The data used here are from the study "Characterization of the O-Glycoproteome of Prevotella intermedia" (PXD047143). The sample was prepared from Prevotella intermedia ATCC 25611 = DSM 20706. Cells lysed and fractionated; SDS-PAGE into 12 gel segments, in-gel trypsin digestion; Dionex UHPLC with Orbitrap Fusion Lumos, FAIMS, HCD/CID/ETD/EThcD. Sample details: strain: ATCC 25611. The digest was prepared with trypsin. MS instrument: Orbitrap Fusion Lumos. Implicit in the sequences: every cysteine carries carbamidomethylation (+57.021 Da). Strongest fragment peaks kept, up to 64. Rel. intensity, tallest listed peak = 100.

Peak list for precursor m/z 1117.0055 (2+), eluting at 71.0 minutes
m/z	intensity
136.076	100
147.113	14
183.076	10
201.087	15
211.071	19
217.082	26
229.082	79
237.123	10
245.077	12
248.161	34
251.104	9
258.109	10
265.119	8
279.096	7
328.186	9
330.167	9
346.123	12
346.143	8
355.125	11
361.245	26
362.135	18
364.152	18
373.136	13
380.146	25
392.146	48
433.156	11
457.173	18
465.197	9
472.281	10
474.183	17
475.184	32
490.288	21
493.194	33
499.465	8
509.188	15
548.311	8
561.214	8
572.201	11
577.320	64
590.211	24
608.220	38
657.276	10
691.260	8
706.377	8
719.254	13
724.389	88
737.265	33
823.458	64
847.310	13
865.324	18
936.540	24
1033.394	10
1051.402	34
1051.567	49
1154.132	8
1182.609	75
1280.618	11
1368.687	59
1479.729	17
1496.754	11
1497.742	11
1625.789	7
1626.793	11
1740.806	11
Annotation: 147.113 (y(1)), 248.161 (y(2)), 361.245 (y(3)), 490.288 (y(4)), 577.320 (y(5)), 724.389 (y(6)), 823.458 (y(7)), 936.540 (y(8)), 1051.567 (y(9)), 1182.609 (y(10)), 1368.687 (y(11)), 1496.754 (y(12)), 1625.789 (y(13)), 1740.806 (y(14)), 229.082 (b(2)), 392.146 (b(3)), 493.194 (b(4)), 608.220 (b(5)), 737.265 (b(6)), 865.324 (b(7)), 1051.402 (b(8)), 472.281 (y(4)-H2O), 706.377 (y(6)-H2O), 1479.729 (y(12)-NH3), 211.071 (b(2)-H2O), 475.184 (b(4)-H2O), 590.211 (b(5)-H2O), 719.254 (b(6)-H2O), 847.310 (b(7)-H2O), 1033.394 (b(8)-H2O), 201.087 (a(2)), 364.152 (a(3)), 465.197 (a(4)), 217.082 (internal TD), 237.123 (internal YT-CO), 245.077 (internal DE), 251.104 (internal DY-CO), 258.109 (internal EQ), 265.119 (internal YT), 279.096 (internal DY), 328.186 (internal DIV), 330.167 (internal SEL), 346.123 (internal TDE), 355.125 (internal DEQ-H2O), 362.135 (internal DYT-H2O), 373.136 (internal DEQ), 380.146 (internal DYT), 433.156 (internal WMD), 474.183 (internal TDEQ), 509.188 (internal YTDE), 561.214 (internal QWMD), 136.076 (immonium Y), 1626.793 (y(13) 13C)
Plausible peptides: {"[Acetyl]-ADYTDEQWMDIVFSELTK": 0.90}
PTMs: acetylation on the N-terminus; Calculated mass: 2231.9933 Da; Intensity explained: 93%; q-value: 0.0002; Residues whose order the peaks leave open: A1-D2